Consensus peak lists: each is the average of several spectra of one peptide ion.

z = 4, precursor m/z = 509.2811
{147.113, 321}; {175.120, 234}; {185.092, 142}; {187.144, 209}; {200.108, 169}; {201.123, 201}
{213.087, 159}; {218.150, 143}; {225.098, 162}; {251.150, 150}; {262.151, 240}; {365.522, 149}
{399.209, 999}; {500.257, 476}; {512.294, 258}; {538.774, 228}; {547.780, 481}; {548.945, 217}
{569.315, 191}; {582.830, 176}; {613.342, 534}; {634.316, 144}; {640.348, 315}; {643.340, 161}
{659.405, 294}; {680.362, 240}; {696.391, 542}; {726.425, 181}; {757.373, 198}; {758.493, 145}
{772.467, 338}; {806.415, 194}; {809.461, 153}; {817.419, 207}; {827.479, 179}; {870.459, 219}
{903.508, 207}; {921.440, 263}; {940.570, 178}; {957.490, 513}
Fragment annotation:
175.120 y1 +R
262.151 y2 +S
512.294 y4 +LH
643.340 y5 +M
757.373 y6 +N
870.459 y7 +L
957.490 y8 +S
547.780 y9^2+ +H
365.522 y9^3+
399.209 b3 +RNQ
200.108 b3^2+
500.257 b4 +T
613.342 b5 +L
726.425 b6 +L
827.479 b7 +T
582.830 b10^2+ +LHS
696.391 b12^2+ +LN
538.774 y9-H2O^2+
809.461 b7-H2O
201.123 internal SL
225.098 internal HS
251.150 internal LH
Possible sequences:
  RNQTLLTLHSLNMLHSR [99%]
PTMs: none
Chemical formula: C86H148N30O25S
Calculated mass: 2033.0953 Da
From protein: Lysine-sensitive aspartokinase 3 (lysC, P08660)
Species: Escherichia coli

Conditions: The sample under study is from Escherichia coli. Dissociation method: HCD.